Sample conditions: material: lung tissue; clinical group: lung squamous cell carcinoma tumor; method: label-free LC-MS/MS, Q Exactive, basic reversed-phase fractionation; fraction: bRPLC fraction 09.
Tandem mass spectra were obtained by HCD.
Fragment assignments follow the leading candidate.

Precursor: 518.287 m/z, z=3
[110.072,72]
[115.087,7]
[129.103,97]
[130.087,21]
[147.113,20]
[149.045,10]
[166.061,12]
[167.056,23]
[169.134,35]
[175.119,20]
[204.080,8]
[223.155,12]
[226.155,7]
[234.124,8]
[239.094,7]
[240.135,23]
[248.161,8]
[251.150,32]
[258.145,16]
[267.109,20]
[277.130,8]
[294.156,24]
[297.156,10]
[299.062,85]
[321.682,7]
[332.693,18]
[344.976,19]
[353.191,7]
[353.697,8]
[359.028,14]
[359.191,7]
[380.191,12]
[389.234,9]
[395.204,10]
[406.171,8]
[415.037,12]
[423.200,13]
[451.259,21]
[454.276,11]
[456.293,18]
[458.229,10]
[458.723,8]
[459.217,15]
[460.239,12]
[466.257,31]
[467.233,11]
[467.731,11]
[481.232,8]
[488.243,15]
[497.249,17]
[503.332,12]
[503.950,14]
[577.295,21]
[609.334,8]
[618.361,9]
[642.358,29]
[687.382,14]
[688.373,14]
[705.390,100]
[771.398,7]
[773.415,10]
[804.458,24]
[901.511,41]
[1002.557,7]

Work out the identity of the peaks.
y1 +K = 147.113 | y2 +T = 248.161 | y4 +RV = 503.332 | y5 +D = 618.361 | y6 +S = 705.390 | y7 +V = 804.458 | y8 +P = 901.511 | y8^2 = 451.259 | y9 +T = 1002.557 | y12^3 +HEK = 466.257 | b2 +(+43.01)-LH = 294.156 | b3 +E = 423.200 | y1-17 = 130.087 | y6-18 = 687.382 | a1 = 129.103 | a3 = 395.204 | internal EK-18 = 240.135 | internal EK = 258.145 | internal HE = 267.109 | internal EKT = 359.191 | imm(H) = 110.072

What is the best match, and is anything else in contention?
(+43.01)-LHEKTPVSDRVTK, 99%